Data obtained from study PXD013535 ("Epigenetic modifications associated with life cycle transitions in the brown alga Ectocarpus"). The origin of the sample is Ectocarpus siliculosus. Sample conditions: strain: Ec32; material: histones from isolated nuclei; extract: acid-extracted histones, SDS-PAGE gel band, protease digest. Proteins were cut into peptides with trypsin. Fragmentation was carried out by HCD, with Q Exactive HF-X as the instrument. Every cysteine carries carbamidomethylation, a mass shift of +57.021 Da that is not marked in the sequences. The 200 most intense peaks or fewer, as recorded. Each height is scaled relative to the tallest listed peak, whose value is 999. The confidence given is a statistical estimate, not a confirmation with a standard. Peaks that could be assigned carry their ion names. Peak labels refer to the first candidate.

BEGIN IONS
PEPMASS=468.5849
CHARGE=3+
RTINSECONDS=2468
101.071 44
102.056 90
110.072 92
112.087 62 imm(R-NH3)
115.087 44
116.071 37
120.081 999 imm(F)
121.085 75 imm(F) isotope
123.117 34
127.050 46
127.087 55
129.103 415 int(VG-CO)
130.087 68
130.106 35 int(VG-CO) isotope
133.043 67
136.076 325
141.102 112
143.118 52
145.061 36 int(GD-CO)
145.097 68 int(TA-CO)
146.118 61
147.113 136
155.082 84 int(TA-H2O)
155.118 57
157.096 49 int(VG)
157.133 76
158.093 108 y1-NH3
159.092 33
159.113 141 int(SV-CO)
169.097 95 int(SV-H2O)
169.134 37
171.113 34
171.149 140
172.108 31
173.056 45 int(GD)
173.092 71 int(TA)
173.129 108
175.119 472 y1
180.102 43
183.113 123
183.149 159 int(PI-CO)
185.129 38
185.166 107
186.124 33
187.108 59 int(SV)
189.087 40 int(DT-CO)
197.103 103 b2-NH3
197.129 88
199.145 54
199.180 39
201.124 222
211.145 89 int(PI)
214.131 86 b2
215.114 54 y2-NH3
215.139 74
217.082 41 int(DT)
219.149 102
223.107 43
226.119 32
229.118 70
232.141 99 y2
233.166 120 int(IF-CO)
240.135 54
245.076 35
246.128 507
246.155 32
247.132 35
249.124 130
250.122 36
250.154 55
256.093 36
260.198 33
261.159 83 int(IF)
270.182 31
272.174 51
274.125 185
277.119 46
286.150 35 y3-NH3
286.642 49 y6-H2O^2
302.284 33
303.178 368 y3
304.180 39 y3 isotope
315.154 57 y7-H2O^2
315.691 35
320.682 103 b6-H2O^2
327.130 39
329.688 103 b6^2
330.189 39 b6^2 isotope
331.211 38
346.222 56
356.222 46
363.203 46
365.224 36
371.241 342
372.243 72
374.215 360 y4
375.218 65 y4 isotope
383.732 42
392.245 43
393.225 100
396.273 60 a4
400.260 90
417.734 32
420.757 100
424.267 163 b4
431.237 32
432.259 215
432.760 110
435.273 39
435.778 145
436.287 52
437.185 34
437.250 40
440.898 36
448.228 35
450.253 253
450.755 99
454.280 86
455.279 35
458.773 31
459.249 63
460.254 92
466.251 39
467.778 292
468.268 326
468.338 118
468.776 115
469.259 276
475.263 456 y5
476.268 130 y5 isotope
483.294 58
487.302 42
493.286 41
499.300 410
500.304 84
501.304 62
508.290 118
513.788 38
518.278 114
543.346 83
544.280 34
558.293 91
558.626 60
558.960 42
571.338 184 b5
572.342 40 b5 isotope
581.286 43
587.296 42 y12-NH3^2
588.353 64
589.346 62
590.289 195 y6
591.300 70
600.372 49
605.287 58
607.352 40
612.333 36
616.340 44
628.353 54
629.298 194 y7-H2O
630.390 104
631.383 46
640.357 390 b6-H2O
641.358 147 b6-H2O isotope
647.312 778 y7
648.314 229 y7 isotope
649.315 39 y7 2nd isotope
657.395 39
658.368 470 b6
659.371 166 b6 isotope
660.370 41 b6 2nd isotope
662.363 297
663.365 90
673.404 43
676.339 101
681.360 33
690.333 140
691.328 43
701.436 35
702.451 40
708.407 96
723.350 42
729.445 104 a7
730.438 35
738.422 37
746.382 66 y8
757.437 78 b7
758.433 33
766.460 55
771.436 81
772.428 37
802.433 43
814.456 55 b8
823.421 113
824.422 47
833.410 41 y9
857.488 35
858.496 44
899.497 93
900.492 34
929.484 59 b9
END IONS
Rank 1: GRPIFSVGDTAAGR 99%
Modifications: none; Molecular formula: C60H98N20O19; Calculated mass: 1402.7317 Da; Mass error: +0.8 ppm; Bonds covered: 11 of 13; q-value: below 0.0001; From protein: NAD(P)-binding domain-containing protein (Esi_0120_0054, D7FIH3); Protein positions: 818-831; Measured neutral mass: 1402.733 Da; Stretches of unproven order: G1-R2, P3-I4
Likely interfering peptide: KASLTVGNIM(ox)PVR, charge 3, m/z 467.93; its peaks: 371.241 y3 | 501.304 b5 | 518.278 y4 | 600.372 b6 | 657.395 b7 | 771.436 b8